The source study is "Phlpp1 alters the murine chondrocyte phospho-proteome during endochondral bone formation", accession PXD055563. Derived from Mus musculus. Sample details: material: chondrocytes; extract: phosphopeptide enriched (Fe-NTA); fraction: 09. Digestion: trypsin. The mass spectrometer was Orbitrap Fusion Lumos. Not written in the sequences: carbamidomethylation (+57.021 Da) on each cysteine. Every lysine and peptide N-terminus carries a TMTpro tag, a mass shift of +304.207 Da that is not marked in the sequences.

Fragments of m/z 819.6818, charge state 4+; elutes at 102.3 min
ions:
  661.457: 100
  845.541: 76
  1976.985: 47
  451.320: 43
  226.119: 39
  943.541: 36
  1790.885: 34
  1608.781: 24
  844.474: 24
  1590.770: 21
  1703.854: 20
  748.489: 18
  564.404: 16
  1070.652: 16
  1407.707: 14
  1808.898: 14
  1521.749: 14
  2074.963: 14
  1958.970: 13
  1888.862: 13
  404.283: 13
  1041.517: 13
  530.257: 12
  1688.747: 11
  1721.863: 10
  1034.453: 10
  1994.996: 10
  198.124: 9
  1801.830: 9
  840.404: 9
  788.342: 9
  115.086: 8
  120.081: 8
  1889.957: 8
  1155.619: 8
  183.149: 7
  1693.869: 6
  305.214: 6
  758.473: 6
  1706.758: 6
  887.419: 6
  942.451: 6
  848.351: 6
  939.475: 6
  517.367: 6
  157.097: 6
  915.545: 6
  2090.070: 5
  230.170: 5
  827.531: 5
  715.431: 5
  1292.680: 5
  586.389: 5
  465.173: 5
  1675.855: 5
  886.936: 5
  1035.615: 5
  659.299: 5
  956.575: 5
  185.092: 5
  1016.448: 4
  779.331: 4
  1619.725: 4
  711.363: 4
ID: VIS(ph)EEVPDHDNSLSVSIPQPSPLK [very strong]
Modifications: phosphorylation on S3
Elemental formula: C129[13C]14H234N31[15N]4O49P
Calculated mass: 3274.6983 Da
Cleavages seen: 12 of 23
Taxon: Mus musculus
Termini: one end was not made by the enzyme
Assigned peaks: {"internal-PS-CO": 157.10, "internal-PS": 185.09, "internal-PQ-CO": 198.12, "internal-PQ": 226.12, "whole tag": 305.21, "b1": 404.28, "y1": 451.32, "internal-PDHD": 465.17, "b2": 517.37, "y2": 564.40, "b3-H3PO4": 586.39, "y3": 661.46, "b4-H3PO4": 715.43, "y4": 748.49, "y5-H2O": 827.53, "b5-H3PO4": 844.47, "y5": 845.54, "b5": 942.45, "y6-NH3": 956.58, "b6": 1041.52, "y7": 1070.65, "b8-H3PO4": 1155.62, "b9-H3PO4": 1292.68, "b10-H3PO4": 1407.71, "b11-H3PO4": 1521.75, "b12-H3PO4": 1608.78, "b11": 1619.73, "b12-H2O": 1688.75, "b12": 1706.76, "b13-H3PO4": 1721.86, "b13-H2O": 1801.83, "b14-H3PO4": 1808.90, "b14-H2O": 1888.86, "b16-H3PO4": 1995.00, "b16-H2O": 2074.96}